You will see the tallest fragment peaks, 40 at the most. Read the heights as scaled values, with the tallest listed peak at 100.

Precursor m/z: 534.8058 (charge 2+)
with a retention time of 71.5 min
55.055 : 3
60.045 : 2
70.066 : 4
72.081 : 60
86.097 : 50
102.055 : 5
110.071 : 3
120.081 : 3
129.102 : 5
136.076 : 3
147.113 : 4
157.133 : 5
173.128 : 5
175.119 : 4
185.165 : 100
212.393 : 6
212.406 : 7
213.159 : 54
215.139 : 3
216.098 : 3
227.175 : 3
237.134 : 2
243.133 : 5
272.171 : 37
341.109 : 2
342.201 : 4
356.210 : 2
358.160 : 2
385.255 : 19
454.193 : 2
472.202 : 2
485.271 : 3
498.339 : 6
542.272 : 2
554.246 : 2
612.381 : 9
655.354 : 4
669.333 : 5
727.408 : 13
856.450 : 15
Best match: VLEDNLLPR, probability 99%
Formula: C47H81N13O15 | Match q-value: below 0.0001 | From protein: dihydroxy-acid dehydratase (CNAG_05497, J9VWV5) | Protein positions: 275-283 | Organism: Cryptococcus neoformans | Measured neutral mass: 1067.597 Da | Order taken from the database: none
Identified fragments:
m/z 70.066: imm(P)
m/z 72.081: imm(V)
m/z 86.097: imm(L/I)
m/z 102.055: imm(E)
m/z 175.119: y1
m/z 185.165: a2
m/z 213.159: b2
m/z 215.139: int(LE-CO)
m/z 227.175: int(LL)
m/z 243.133: int(LE)
m/z 272.171: y2
m/z 342.201: b3
m/z 358.160: int(LED)
m/z 385.255: y3
m/z 472.202: int(LEDN)
m/z 485.271: y8++
m/z 498.339: y4
m/z 554.246: b5-NH3
m/z 612.381: y5
m/z 727.408: y6
m/z 856.450: y7

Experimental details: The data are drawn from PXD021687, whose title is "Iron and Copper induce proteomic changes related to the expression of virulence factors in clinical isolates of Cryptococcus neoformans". This one is from Cryptococcus neoformans VNI. Sample conditions: strain: clinical isolate 2807 (VNI); material: cytoplasmic protein extract of yeast cells; medium: minimal medium. Proteolytic enzyme: trypsin. The measurements were made on Q Exactive HF.